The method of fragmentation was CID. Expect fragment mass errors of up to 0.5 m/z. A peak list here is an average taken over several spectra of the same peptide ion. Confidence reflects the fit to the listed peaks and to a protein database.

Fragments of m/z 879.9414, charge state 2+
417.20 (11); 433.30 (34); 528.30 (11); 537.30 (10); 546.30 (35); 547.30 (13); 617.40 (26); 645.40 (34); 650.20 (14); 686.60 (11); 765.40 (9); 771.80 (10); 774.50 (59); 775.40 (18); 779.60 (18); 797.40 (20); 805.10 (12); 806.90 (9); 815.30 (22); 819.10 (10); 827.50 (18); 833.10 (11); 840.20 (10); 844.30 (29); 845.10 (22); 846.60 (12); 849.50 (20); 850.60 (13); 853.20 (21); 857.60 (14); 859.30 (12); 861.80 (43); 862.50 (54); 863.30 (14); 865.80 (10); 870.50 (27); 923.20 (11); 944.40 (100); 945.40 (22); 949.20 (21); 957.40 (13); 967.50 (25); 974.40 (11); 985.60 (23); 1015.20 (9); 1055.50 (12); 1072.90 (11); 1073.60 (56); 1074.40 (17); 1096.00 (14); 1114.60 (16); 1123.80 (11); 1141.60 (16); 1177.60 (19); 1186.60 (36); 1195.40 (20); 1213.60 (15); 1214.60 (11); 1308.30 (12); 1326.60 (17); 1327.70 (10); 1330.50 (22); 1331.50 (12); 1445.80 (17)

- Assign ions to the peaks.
  433.30 y5, 546.30 y6, 645.40 y7, 774.50 y8, 944.40 y10, 1073.60 y11, 537.30 y11++, 1186.60 y12, 1445.80 y15, 686.60 b7, 815.30 b8, 985.60 b10, 1114.60 b11, 1213.60 b12, 1326.60 b13, 797.40 b8-H2O, 967.50 b10-H2O, 528.30 y6-H2O or y11-H2O++, 547.30 y6 13C, 775.40 y8 13C, 945.40 y10 13C, 1074.40 y11 13C, 1214.60 b12 13C, 1327.70 b13 13C

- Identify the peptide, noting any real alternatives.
  EALDGSLEGLEVLGDGGK
Probability: 99%
Not ruled out: nothing close

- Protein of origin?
  Isoleucine--tRNA ligase, mitochondrial (ism1, Q9USL3), residues 385 to 402.